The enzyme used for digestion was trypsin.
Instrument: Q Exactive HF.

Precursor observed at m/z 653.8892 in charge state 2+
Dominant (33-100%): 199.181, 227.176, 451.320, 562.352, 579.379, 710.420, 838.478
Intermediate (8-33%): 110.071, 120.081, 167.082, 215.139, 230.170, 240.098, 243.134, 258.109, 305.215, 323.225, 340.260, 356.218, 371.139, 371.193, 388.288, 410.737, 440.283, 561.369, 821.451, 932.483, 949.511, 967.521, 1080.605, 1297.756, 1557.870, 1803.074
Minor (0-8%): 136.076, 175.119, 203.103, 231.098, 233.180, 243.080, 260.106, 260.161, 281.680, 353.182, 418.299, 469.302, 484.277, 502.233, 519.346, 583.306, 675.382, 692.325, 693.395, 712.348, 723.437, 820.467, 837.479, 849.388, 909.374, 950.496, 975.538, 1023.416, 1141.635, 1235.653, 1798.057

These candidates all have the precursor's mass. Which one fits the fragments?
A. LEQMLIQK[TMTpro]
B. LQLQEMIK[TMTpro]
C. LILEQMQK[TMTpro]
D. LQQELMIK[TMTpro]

C, which is LILEQMQK[TMTpro]. b and y ions matched in the spectrum: 5 for A, 1 for B, 9 for C and 1 for D.

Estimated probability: 99%
Ions assigned: y1 (451.32), a2 (199.18), y3 (710.42), b2 (227.18), y2 (579.38), y4 (838.48), y2-NH3 (562.35), int LE (243.13), int LEQ (371.19), y4-NH3 (821.45), y5 (967.52), int LE-CO (215.14), intact tag (305.22), y6 (1080.61), b3 (340.26), int EQ-H2O (240.10), int EQ (258.11), y5-H2O (949.51), y2-H2O (561.37), int ILE (356.22), b4 (469.30), int QM (260.11), y4-H2O (820.47), int ILEQ (484.28), y5-NH3 (950.50), y3-NH3 (693.40), int LEQM (502.23), int LEQ-H2O (353.18)